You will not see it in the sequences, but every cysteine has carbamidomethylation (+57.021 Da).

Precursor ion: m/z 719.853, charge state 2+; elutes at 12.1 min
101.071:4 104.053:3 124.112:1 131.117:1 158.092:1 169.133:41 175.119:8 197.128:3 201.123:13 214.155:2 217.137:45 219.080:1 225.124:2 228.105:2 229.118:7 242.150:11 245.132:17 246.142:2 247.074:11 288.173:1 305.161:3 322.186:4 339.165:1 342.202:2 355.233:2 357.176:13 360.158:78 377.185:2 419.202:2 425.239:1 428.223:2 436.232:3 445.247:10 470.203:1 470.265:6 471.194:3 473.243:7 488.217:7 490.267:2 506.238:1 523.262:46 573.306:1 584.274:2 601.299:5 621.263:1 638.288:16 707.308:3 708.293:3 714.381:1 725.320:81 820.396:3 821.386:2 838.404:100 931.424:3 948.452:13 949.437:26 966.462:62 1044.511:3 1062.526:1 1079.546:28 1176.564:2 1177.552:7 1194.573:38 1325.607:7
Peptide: LMDLQLSDSNFR
Confidence: very high, 99%
PTMs: none
Elemental formula: C61H99N17O21S
Bonds covered: 11 of 11
Fragment annotation: imm Q 101.071 | imm M 104.053 | y1-NH3 158.092 | y1 175.119 | int LS 201.123 | int LQ-CO 214.155 | a2 217.137 | int MD-CO 219.080 | int DL 229.118 | int LQ 242.150 | b2 245.132 | int MD 247.074 | y2-NH3 305.161 | y2 322.186 | int LQL 355.233 | int DLQ 357.176 | b3 360.158 | y3-NH3 419.202 | y3 436.232 | a4 445.247 | b4 473.243 | int MDLQ 488.217 | y4-NH3 506.238 | y4 523.262 | a5 573.306 | b5-NH3 584.274 | b5 601.299 | y5-NH3 621.263 | y5 638.288 | y6-H2O 707.308 | y6-NH3 708.293 | b6 714.381 | y6 725.320 | y7-H2O 820.396 | y7 838.404 | y8-H2O 948.452 | y8-NH3 949.437 | y8 966.462 | y9-NH3 1062.526 | y9 1079.546 | y10-H2O 1176.564 | y10-NH3 1177.552 | y10 1194.573 | y11 1325.607

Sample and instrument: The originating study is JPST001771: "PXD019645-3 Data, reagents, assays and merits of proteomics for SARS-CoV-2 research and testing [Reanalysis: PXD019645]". The sample: material: cells. Protein cleavage by trypsin. The instrument used was Orbitrap Fusion Lumos.